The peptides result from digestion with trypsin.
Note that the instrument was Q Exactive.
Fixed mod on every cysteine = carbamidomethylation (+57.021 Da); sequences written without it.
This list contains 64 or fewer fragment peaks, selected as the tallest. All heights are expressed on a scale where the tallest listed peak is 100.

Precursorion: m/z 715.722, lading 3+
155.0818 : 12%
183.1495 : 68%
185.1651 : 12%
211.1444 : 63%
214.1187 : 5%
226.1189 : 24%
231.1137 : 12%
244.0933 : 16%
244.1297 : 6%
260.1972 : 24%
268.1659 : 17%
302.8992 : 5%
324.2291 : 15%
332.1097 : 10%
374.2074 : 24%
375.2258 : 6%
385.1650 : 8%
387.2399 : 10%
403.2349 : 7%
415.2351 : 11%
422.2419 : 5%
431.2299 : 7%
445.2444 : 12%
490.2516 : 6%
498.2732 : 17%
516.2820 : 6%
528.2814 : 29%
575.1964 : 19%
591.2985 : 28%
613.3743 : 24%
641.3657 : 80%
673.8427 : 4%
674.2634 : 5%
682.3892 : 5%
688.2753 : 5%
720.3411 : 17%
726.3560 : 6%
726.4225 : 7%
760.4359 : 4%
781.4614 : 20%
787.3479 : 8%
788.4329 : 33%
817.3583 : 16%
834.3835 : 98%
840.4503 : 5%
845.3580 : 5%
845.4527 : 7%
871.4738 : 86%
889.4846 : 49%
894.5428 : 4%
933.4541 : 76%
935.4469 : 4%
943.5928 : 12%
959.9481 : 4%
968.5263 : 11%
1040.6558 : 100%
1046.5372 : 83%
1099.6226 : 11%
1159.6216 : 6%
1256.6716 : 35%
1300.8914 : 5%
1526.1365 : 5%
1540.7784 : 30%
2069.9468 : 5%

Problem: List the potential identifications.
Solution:
1. PIYPGIFTPILVNETDDIK, probability 0.99

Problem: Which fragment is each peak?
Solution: y2 at 260.20, y3 at 375.23, y4 at 490.25, y5 at 591.30, y6 at 720.34, y7 at 834.38, y8 at 933.45, y9 at 1046.54, y10 at 1159.62, y11 at 1256.67, b2 at 211.14, b3 at 374.21, b5 at 528.28, b6 at 641.37, b7 at 788.43, b8 at 889.48, b10 at 1099.62, y7-NH3 at 817.36, b8-H2O at 871.47, b9-H2O at 968.53, a2 at 183.15, a6 at 613.37, a7 at 760.44, int PG at 155.08, int VN at 214.12, int NE at 244.09, int PGI at 268.17, int PIL at 324.23, int TDD at 332.11, int PGIF at 415.24, int IYPG at 431.23, int PGIFT at 516.28